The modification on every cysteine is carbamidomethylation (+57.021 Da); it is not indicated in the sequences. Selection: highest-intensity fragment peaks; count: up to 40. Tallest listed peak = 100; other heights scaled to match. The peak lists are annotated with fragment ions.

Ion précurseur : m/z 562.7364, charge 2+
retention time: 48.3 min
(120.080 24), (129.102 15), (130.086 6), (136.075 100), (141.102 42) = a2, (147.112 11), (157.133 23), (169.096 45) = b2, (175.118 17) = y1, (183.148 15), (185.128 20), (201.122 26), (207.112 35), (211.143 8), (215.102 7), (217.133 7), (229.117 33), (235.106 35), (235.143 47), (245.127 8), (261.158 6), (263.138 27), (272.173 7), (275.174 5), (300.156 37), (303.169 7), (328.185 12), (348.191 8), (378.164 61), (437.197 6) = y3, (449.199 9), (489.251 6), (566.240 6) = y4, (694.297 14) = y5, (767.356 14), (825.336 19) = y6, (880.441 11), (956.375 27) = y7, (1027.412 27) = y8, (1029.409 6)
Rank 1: PAMMQEMMR - 99%
Molecular formula: C44H77N13O13S4 | Calculated mass: 1123.4647 Da | Backbone bonds with an ion: 7 of 8 | Measured neutral mass: 1123.458 Da | Peptide ends: one end was not made by the enzyme | Order not fixed by the main ion series: none

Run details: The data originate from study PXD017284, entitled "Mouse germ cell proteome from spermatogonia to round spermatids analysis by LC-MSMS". Source organism: Mus musculus. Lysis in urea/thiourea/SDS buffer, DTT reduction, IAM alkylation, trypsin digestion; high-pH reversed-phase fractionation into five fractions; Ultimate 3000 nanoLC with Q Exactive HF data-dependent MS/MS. Sample conditions: material: male germ cells; fraction: fraction 3. The protein sample was treated with trypsin for digestion. Data were collected with HCD fragmentation on Q Exactive HF.